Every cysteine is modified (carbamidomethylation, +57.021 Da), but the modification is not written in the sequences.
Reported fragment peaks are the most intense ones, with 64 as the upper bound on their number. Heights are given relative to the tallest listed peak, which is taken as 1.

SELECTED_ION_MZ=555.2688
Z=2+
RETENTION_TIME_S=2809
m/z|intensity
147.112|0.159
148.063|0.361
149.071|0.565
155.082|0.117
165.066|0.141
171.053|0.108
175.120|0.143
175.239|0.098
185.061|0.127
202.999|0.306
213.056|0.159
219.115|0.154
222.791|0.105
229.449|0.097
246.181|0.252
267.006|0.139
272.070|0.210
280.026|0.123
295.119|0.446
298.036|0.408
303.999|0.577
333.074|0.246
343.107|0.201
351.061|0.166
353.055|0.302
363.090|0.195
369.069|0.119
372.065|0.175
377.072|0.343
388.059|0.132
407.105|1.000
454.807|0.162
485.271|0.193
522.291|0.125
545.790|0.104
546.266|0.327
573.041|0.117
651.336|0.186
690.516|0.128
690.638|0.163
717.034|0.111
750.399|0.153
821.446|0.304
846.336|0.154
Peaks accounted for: 147.112 = y1 +K; 246.181 = y2 +V; 522.291 = y4 +FE; 651.336 = y5 +E; 750.399 = y6 +V; 821.446 = y7 +A; 272.070 = b2-NH3; 343.107 = b3-NH3; 846.336 = b7-H2O; 546.266 = prec-H2O++
Proposed sequence: QCAVEFEVK
ID confidence: confident
Next best: none
Mods: only the fixed ones
Chemical formula: C48H76N12O16S
Precursor error: +0.7 ppm
Matched intensity: 21%
Cleavages seen: 6 of 8
Protein's organism: Danio rerio
Measured neutral mass: 1108.523 Da
Residues whose order the peaks leave open: Q1-C2, F6-E7

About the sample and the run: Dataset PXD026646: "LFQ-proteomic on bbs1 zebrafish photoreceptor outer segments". Sample: Danio rerio. Recorded for this sample: material: photoreceptor outer segments (retina); genotype: bbs1 knockout; time: adult, 5 months; extract: sucrose gradient enriched outer segments. Proteins were digested with trypsin. These are HCD spectra acquired on Q Exactive HF.